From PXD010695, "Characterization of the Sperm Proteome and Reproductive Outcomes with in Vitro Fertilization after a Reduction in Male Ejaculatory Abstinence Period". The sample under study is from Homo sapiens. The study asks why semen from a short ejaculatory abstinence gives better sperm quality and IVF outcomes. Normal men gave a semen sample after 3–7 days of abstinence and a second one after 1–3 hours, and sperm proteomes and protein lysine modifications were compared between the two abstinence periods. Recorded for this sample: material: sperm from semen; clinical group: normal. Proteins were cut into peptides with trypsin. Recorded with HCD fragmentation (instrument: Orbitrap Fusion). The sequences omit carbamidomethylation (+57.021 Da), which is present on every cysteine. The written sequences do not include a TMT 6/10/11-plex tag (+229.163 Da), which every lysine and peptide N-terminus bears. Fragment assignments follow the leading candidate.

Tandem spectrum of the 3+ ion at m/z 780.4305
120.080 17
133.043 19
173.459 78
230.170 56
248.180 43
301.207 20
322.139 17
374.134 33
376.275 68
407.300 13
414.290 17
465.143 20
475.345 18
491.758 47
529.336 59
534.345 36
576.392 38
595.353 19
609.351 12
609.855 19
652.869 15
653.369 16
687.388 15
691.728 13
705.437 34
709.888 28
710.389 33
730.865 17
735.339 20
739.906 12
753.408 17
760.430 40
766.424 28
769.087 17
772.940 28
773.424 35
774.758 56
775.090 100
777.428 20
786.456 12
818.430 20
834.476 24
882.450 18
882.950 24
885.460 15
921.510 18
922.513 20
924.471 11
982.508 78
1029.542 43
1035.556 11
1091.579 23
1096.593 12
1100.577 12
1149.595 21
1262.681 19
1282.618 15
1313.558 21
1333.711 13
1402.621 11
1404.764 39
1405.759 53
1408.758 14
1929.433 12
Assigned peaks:
376.275 → y_1
475.345 → y_2
576.392 → y_3
705.437 → y_4
834.476 → y_5
921.510 → y_6
1035.556 → y_7
1282.618 → y_9
407.300 → b_3^2
529.336 → b_5^2
609.351 → b_6^2
652.869 → b_7^2
709.888 → b_8^2
753.408 → b_9^2
882.450 → b_11^2
982.508 → b_13^2
774.758 → prec-NH3^3
133.043 → imm(C(cam))
230.170 → intact tag
653.369 → b_7^2 13C
710.389 → b_8^2 13C
775.090 → prec-NH3^3 13C
882.950 → b_11^2 13C
922.513 → y_6 13C
Best candidate: KIIEDCSNSEETVK (confidence 99%)
Mods: only the fixed ones; Molecular formula: C91[13C]12H174N21[15N]3O34S; Monoisotopic mass: 2338.2659 Da; Precursor error: +1.6 ppm; Intensity explained: 45%; Species: Homo sapiens; Measured neutral mass: 2338.270 Da; Order not shown by the fragments: K1-I3, E4-D5